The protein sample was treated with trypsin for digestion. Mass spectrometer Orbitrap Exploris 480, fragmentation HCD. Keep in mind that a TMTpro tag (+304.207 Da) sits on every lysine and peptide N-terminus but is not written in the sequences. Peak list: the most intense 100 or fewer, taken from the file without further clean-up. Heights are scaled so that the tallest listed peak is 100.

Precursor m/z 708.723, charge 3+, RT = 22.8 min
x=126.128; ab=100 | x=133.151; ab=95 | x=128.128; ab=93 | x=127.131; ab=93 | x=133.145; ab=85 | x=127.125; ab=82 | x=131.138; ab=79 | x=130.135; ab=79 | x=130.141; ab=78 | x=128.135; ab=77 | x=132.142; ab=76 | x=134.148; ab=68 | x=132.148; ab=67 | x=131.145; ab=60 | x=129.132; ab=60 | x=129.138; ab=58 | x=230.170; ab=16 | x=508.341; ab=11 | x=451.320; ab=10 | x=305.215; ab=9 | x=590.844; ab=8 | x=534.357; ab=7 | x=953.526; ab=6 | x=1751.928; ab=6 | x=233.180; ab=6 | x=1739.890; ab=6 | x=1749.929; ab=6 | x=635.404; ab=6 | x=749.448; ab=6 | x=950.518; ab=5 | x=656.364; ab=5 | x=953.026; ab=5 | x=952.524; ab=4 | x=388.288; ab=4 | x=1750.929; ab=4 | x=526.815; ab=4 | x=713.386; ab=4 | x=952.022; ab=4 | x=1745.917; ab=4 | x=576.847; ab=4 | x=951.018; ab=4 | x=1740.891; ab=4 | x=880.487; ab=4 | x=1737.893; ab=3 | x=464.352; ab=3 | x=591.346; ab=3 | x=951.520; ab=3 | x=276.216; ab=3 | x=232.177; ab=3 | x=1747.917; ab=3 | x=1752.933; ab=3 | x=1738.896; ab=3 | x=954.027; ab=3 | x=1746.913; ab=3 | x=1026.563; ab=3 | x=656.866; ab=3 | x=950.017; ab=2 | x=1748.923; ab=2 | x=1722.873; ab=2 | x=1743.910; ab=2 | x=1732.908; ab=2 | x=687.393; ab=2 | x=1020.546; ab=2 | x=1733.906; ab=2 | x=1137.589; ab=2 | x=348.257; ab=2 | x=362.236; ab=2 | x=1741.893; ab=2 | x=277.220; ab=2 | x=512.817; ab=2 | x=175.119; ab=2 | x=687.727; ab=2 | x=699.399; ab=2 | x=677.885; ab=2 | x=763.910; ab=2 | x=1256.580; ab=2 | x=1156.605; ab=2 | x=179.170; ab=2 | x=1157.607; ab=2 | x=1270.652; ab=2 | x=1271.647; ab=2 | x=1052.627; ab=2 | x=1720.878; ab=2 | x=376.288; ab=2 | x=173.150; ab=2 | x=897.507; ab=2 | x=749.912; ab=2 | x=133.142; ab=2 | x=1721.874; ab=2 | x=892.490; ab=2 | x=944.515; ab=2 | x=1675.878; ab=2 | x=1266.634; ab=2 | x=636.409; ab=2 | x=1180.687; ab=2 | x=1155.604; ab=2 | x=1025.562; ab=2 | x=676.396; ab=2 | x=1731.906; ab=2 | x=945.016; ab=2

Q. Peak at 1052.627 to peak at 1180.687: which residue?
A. Here the gap is 128.060, a match for glutamine (Q) with its residue mass of 128.059.

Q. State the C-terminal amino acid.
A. K = lysine.

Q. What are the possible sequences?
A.
* GKEEQMNTM[Oxidation]K, probability 99%

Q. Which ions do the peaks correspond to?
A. 451.320 = y1, 699.399 = y3, 362.236 = b1, 1052.627 = b4, 526.815 = b4^2, 1180.687 = b5, 590.844 = b5^2, 656.364 = b6^2, 713.386 = b7^2, 763.910 = b8^2, 534.357 = y2-CH4SO, 635.404 = y3-CH4SO, 749.448 = y4-CH4SO, 880.487 = y5-CH4SO, 1137.589 = y7-CH4SO, 1266.634 = y8-CH4SO, 1745.917 = y9-NH3, 687.393 = precursor-CH4SO^3, 305.215 = intact tag, 126.128 = reporter, 127.125 = reporter, 127.131 = reporter, 128.128 = reporter, 128.135 = reporter, 129.132 = reporter, 129.138 = reporter, 130.135 = reporter, 130.141 = reporter, 131.138 = reporter, 131.145 = reporter, 132.142 = reporter, 132.148 = reporter, 133.142 = reporter, 133.145 = reporter, 133.151 = reporter, 134.148 = reporter, 591.346 = b5^2 iso1, 636.409 = y3-CH4SO iso1, 656.866 = b6^2 iso1, 687.727 = precursor-CH4SO^3 iso1, 1746.913 = y9-NH3 iso1, 1747.917 = y9-NH3 iso2, 1748.923 = y9-NH3 iso3

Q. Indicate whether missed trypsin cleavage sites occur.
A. Yes: after K2 (1 in all).